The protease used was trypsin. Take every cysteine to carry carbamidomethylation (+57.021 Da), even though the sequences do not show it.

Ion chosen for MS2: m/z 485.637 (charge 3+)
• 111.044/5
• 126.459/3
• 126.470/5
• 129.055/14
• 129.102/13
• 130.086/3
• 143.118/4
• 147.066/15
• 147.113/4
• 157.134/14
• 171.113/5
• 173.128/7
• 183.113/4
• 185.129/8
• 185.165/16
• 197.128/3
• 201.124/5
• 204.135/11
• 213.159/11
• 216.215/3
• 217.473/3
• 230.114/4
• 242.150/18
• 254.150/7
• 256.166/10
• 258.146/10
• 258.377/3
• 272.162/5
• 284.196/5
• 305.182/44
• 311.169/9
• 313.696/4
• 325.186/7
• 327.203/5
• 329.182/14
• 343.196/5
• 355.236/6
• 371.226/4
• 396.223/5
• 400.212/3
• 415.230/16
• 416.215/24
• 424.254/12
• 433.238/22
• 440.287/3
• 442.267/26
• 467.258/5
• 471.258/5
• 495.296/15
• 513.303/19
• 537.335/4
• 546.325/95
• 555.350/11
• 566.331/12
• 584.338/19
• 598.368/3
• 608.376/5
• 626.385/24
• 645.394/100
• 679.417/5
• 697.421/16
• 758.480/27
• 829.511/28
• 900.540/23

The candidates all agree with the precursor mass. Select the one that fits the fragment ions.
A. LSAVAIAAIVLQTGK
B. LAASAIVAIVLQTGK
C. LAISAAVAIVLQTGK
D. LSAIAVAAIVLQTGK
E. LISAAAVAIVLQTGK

A, that is, LSAVAIAAIVLQTGK.

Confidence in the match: 0.99
Annotated peaks:
mz,ion
645.394,y6
546.325,y5
305.182,y3
829.511,y8
758.480,y7
442.267,b5
626.385,b7
416.215,y4-17
900.540,y9
433.238,y4
242.150,internal-LQ
185.165,internal-IV-28
415.230,y4-18
697.421,b8
329.182,internal-SAVA
157.134,internal-AI-28
129.102,y1-18
424.254,b5-18
213.159,internal-IV
204.135,y2
555.350,b6
258.146,internal-SAV
256.166,internal-AIA
185.129,internal-AI
173.128,a2
254.150,b3-18
325.186,internal-LQT-18
355.236,internal-AVAI
284.196,internal-VAI
201.124,b2
679.417,b8-18
343.196,internal-LQT
272.162,b3
327.203,internal-AIAA
608.376,b7-18
171.113,internal-AV
230.114,internal-QT
371.226,b4
143.118,internal-AV-28
183.113,b2-18
147.113,y1
537.335,b6-18
130.086,y1-17